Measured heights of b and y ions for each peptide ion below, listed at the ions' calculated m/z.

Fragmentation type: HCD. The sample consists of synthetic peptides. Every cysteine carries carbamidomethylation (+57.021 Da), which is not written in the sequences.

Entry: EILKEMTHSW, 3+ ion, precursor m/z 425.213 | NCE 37
    205.097;83 (y1)
    243.134;8 (b2)
    292.129;94 (y2)
    331.142;3 (y5^2)
    429.188;100 (y3)
    459.711;27 (y7^2)
    484.313;4 (b4)
    516.253;5 (y8^2)
    530.236;64 (y4)
    661.276;38 (y5)
    790.319;56 (y6)
    918.414;17 (y7)

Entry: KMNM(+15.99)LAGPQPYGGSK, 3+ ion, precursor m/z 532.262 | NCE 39
    147.113;11 (y1)
    234.145;10 (y2)
    261.114;12 (b4^2)
    291.166;13 (y3)
    304.656;7 (y6^2)
    348.188;49 (y4)
    353.175;2 (b6^2)
    374.186;12 (b3)
    511.251;30 (y5)
    521.221;25 (b4)
    608.304;100 (y6)
    634.305;9 (b5)
    705.342;8 (b6)
    762.364;28 (b7)
    833.415;3 (y8)
    890.437;6 (y9)

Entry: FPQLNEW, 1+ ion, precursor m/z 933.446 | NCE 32
    245.128;28 (b2)
    373.187;100 (b3)
    486.271;51 (b4)
    600.314;39 (b5)
    729.357;36 (b6)
    786.378;39 (y6)

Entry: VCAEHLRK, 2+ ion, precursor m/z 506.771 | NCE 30
    147.113;4 (y1)
    260.106;33 (b2)
    303.214;9 (y2)
    331.143;9 (b3)
    341.703;2 (y5^2)
    377.222;11 (y6^2)
    416.298;9 (y3)
    433.719;9 (b7^2)
    457.237;100 (y7^2)
    460.186;4 (b4)
    553.357;25 (y4)
    597.245;6 (b5)
    682.399;21 (y5)
    710.329;6 (b6)
    753.437;79 (y6)
    866.430;3 (b7)
    913.467;20 (y7)